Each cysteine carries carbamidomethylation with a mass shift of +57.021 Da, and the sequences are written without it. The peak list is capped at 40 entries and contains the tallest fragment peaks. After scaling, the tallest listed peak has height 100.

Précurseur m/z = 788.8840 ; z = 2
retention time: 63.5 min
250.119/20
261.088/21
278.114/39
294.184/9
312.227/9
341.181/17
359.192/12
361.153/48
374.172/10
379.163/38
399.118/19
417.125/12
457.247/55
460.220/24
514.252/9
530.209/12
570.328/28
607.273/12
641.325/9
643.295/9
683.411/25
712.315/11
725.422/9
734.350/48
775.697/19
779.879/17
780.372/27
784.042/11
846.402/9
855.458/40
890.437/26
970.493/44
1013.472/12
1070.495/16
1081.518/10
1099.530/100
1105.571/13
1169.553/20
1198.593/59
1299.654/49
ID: NYTVEDGDIIYFK (secure)
Mods: none; Molecular formula: C73H105N15O24; Explained intensity: 70%; Bond coverage: 9 of 12; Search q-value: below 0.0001; Precursor neutral mass: 1575.753 Da; Stretches of unproven order: N1-Y2, G7-D8, F12-K13
What each peak is:
250.119/20 (a_2+)
261.088/21 (b_2-NH3+)
278.114/39 (b_2+)
294.184/9 (y_2+)
312.227/9 (?)
341.181/17 (?)
359.192/12 (?)
361.153/48 (b_3-H2O+)
374.172/10 (?)
379.163/38 (b_3+)
399.118/19 (?)
417.125/12 (internal EDGD)
457.247/55 (y_3+)
460.220/24 (b_4-H2O+)
514.252/9 (?)
530.209/12 (?)
570.328/28 (y_4+)
607.273/12 (b_5+)
641.325/9 (y_11-H2O++)
643.295/9 (?)
683.411/25 (y_5+)
712.315/11 (?)
725.422/9 (?)
734.350/48 (?)
775.697/19 (?)
779.879/17 (precursor-H2O++)
780.372/27 (precursor-NH3++)
784.042/11 (?)
846.402/9 (?)
855.458/40 (y_7+)
890.437/26 (?)
970.493/44 (y_8+)
1013.472/12 (?)
1070.495/16 (?)
1081.518/10 (y_9-H2O+)
1099.530/100 (y_9+)
1105.571/13 (?)
1169.553/20 (?)
1198.593/59 (y_10+)
1299.654/49 (y_11+)

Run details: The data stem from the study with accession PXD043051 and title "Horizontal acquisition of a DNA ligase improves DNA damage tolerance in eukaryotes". This one is from Adineta vaga. Sample details: material: whole animal soluble protein extract. Enzymatic digestion was performed using trypsin. Source instrument: timsTOF Pro.